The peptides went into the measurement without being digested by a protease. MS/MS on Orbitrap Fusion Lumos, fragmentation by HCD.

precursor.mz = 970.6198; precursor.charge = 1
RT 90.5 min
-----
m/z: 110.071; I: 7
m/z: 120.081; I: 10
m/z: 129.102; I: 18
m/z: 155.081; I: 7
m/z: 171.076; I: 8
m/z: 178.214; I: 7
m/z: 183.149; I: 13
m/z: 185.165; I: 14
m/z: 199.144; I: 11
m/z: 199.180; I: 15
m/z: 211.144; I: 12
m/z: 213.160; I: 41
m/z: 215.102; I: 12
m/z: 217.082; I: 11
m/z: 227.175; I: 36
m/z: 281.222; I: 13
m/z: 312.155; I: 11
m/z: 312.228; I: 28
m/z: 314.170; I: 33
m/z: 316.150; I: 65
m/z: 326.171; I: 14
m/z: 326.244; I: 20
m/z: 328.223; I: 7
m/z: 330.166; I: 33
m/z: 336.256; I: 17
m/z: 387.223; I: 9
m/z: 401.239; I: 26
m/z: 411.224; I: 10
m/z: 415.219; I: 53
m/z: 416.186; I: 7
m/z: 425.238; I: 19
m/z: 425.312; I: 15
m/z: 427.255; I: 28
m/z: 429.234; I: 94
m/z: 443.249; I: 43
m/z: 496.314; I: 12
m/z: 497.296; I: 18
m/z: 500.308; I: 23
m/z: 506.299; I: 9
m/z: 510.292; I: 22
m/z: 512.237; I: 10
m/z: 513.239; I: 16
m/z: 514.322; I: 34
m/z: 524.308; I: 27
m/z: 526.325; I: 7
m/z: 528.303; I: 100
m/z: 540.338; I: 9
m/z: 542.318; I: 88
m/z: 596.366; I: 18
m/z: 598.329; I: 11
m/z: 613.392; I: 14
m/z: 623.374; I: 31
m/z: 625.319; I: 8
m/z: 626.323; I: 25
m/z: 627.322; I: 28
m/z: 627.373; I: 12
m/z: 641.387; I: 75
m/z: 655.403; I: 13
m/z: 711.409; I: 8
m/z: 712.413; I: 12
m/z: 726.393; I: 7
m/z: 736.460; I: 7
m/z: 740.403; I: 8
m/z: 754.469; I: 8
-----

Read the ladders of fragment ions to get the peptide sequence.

The precursor's neutral mass is 969.613 Da, given m/z 970.6198 and charge 1+.

We read the b series from the N-terminus, starting from a proton (1.007):
b2 227.175: +226.168 = a gap consistent with L/I + L/I
b3 328.223: +101.048 = T
b4 443.249: +115.026 = D
b5 542.318: +99.069 = V
b6 641.387: +99.069 = V
b7 754.469: +113.082 = L/I
From: last b ion; to: whole peptide (MH+ - H2O); difference: 198.14 = a gap consistent with V + V

That gives [226.168 Da]TDVVL[198.14 Da]; these steps do not settle the rest. Leu and Ile weigh the same, so both are written L.

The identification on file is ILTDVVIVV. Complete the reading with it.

226.168: IL, 226.168 by calculation
198.14: VV, 198.137 by calculation
The peptide's calculated mass is 969.611 Da.

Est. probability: 0.98
Annotation:
mz,ion
227.175,b2
328.223,b3
443.249,b4
542.318,b5
641.387,b6
754.469,b7
199.144,y2-H2O
312.228,y3-H2O
425.238,b4-H2O
524.308,b5-H2O
623.374,b6-H2O
736.460,b7-H2O
199.180,a2
514.322,a5
613.392,a6
312.155,internal-LTD-H2O
314.170,internal-DVV
316.150,internal-TDV
330.166,internal-LTD
415.219,internal-TDVV
427.255,internal-DVVI
429.234,internal-LTDV